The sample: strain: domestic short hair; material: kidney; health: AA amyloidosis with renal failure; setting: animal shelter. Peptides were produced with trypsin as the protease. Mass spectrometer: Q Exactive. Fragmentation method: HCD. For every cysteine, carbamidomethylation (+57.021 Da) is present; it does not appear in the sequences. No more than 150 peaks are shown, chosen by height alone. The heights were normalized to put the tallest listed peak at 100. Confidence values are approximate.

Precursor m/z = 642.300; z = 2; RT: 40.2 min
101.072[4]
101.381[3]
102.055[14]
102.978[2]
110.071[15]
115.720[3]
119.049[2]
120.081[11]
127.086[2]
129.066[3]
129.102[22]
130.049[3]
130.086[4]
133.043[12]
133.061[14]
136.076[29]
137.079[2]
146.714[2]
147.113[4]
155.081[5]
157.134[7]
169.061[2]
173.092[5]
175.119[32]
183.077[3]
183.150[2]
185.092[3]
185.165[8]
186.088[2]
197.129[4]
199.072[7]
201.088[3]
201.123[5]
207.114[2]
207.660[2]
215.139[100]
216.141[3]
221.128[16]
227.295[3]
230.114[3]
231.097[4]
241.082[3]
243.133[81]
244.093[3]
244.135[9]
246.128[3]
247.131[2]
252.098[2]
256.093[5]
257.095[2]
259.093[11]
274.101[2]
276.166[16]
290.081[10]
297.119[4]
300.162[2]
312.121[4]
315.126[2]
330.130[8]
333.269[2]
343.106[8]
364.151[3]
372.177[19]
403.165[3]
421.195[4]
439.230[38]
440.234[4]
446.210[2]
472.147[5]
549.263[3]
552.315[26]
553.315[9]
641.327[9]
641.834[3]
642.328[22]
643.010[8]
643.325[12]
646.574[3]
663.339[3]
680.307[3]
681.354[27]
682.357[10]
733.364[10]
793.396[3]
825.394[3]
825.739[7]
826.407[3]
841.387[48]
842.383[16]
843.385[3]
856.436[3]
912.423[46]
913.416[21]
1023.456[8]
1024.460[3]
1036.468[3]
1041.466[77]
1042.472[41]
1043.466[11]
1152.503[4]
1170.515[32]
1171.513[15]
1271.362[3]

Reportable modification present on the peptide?
None.

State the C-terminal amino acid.
R, that is, arginine.

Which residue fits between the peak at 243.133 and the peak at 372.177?
The difference is 129.044, which corresponds to glutamate (E), residue mass 129.043.

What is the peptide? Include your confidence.
1) IEEACEIYTR - near certain, 99%

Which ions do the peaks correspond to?
imm(E) 102.06
imm(C(cam)) 133.04
imm(Y) 136.08
imm(Y) isotope 137.08
internal-EA-CO 173.09
y1 175.12
internal-EA-H2O 183.08
internal-EA 201.09
a2 215.14
a2 isotope 216.14
internal-EE-CO 231.10
internal-EE-H2O 241.08
b2 243.13
b2 isotope 244.14
internal-EE 259.09
y2 276.17
internal-CE 290.08
internal-EEA-H2O 312.12
internal-EEA 330.13
b3 372.18
internal-CEI 403.17
y6++ 421.20
y3 439.23
y3 isotope 440.23
y4 552.32
y4 isotope 553.32
y5-H2O 663.34
y5 681.35
y5 isotope 682.36
y6 841.39
y6 isotope 842.38
y6 2nd isotope 843.39
y7 912.42
y8-H2O 1023.46
y8-H2O isotope 1024.46
y8 1041.47
y8 isotope 1042.47
y8 2nd isotope 1043.47
y9-H2O 1152.50
y9 1170.52
y9 isotope 1171.51

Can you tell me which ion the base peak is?
m/z 215.139 is a2: the first 2 residues (IE), charge 1+, minus CO.

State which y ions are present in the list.
y1, y2, y3, y4, y5, y6, y7, y8 and y9.